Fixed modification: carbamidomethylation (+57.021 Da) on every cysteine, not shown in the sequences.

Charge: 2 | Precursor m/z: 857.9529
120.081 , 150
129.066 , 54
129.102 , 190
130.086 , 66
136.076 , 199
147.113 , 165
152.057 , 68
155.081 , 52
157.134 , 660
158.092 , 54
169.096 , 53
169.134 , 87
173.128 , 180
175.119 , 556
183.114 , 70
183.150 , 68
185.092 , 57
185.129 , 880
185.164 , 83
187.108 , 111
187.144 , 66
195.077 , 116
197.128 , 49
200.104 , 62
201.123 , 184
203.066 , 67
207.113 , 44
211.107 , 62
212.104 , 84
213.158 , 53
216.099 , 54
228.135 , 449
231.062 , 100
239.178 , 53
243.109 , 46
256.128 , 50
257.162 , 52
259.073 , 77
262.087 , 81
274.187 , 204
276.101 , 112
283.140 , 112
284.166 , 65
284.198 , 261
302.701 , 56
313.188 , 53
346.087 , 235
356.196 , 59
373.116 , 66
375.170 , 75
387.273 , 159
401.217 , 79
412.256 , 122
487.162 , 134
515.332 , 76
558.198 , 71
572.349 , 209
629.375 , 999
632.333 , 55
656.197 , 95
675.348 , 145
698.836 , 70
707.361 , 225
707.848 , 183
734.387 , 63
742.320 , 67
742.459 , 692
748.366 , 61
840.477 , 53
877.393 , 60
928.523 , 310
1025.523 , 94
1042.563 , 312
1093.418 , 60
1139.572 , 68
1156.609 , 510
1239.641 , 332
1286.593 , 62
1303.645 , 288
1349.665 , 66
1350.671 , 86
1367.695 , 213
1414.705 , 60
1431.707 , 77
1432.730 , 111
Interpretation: AIVQM(ox)NNADIGGQIVR
How sure: 99%
Other candidates: none
Calculated monoisotopic mass: 1713.8832 Da
Precursor mass error: +4.7 ppm
Share of listed intensity explained: 60%
Precursor neutral mass: 1713.891 Da
Order not fixed by the main ion series: A1-I2, A8-D9
Fragment annotation:
175.12  y1
274.19  y2
387.27  y3
515.33  y4
572.35  y5
629.38  y6
742.46  y7
928.52  y9
1042.56  y10
1156.61  y11
1303.65  y12
1431.71  y13
185.13  b2
284.20  b3
412.26  b4
158.09  y1-NH3
257.16  y2-NH3
1139.57  y11-NH3
1239.64  y12-CH4SO
707.85  y13-NH3^2+
157.13  a2
228.14  int(VQ)
243.11  int(GGQ)
262.09  int(M(ox)N)
276.10  int(QM(ox))
356.20  int(IGGQ)
375.17  int(VQM(ox))

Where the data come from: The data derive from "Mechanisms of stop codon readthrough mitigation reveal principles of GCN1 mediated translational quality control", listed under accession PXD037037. Species listed for the study: Caenorhabditis elegans and Homo sapiens. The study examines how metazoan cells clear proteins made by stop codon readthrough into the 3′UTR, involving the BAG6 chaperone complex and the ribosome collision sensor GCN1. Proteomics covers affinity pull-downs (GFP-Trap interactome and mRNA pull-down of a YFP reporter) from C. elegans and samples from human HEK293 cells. Digestion: trypsin. Data were collected with HCD fragmentation on Q Exactive HF.